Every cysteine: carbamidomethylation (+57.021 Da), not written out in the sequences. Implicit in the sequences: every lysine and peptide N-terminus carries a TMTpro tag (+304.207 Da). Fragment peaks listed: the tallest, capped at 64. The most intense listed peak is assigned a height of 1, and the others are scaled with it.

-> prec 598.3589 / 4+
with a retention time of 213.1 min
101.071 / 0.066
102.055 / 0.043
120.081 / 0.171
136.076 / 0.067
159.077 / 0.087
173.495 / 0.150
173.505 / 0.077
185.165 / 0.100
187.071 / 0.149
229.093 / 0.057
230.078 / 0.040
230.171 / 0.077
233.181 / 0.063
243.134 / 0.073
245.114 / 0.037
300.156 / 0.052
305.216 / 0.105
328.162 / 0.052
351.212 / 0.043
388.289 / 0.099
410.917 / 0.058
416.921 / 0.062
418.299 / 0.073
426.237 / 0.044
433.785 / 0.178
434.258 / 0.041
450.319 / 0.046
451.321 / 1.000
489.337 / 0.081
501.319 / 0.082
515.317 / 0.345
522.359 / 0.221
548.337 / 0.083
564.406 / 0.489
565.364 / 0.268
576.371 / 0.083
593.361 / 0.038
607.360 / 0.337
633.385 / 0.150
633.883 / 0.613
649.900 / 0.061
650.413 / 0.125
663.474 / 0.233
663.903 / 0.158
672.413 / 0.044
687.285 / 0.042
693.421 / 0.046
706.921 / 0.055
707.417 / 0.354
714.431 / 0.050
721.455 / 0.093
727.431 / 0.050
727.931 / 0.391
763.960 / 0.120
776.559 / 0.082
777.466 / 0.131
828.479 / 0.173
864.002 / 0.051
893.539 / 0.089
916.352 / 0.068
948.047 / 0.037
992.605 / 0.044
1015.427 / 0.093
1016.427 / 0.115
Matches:
- IATEKDFLEAVNK 99%
Theoretical neutral mass: 2389.4038 Da | Precursor mass error: +1.1 ppm | Matched intensity: 38% | Cleavages seen: 10 of 12 | From protein: 26S proteasome regulatory subunit 7 (Psmc2, P46471) | Organism: Mus musculus | Precursor neutral mass: 2389.406 Da | Stretches of unproven order: T3-K5
Matched peaks:
102.06	immonium E
120.08	immonium F
300.16	internal-EAV
305.22	cleaved tag
418.30	b1
451.32	y1
489.34	b2
548.34	y2-NH3
565.36	y2
576.37	b5^2
633.88	b6^2
707.42	b7^2
763.96	b8^2
828.48	b9^2
864.00	b10^2

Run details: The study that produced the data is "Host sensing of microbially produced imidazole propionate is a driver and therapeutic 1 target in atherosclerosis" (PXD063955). Origin (species): Mus musculus. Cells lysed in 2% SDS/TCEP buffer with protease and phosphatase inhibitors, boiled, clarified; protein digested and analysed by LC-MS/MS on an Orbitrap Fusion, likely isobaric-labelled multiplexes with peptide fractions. Proteins were digested with trypsin. The instrument was Orbitrap Fusion, and the fragmentation method was HCD.